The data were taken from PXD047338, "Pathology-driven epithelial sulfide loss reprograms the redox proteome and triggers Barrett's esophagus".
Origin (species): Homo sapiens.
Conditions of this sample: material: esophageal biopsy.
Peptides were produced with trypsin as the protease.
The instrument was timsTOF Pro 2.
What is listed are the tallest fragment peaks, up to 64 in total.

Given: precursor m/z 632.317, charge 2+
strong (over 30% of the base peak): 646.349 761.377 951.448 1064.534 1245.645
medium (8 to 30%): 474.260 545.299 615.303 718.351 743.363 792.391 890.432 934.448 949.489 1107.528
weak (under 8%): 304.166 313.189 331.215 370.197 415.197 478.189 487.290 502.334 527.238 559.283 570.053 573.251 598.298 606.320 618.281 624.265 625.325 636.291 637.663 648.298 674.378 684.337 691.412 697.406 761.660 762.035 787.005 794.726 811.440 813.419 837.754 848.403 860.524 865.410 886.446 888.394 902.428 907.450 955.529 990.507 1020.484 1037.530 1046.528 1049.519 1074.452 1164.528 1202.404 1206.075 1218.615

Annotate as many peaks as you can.
y2	304.166
y4	474.260
y5	545.299
y6	646.349
y7	761.377
y8	951.448
y9	1064.534
b3	313.189
b5	618.281
y7-H2O	743.363
y9-H2O	1046.528
W[+3.9949]DTA internal	478.189

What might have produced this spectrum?
1. AQIW[+3.9949]DTAGLER (good, 90%)

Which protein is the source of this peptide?
Ras-related protein Rab-25 (RAB25, P57735), residues 63 to 73.

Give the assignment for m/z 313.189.
m/z 313.189 is identified as b3, representing the first 3 residues (AQI), charge 1+.